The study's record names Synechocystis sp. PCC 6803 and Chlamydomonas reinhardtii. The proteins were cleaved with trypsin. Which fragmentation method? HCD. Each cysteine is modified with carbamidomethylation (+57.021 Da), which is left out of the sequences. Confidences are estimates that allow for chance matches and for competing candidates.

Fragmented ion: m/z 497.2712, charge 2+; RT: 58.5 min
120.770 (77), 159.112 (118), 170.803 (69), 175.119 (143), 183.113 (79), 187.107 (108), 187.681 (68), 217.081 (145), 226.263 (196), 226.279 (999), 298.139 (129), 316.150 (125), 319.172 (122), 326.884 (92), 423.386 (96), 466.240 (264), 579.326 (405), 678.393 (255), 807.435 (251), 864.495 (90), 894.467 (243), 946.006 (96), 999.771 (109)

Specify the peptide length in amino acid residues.
It contains 9 residues.

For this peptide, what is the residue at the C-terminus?
R, that is, arginine.

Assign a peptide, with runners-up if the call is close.
VSEVLFSGR - high

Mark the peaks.
y5 = 579.326 | y4 = 466.240 | y6 = 678.393 | y7 = 807.435 | y8 = 894.467 | internal-SE = 217.081 | y1 = 175.119 | b3-H2O = 298.139 | b3 = 316.150 | y3 = 319.172 | a2 = 159.112 | b2 = 187.107

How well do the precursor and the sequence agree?
The error is -1.3 ppm relative to the theoretical m/z of 497.2718.

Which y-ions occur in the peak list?
y1, y3, y4, y5, y6, y7 and y8.

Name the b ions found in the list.
b2 and b3.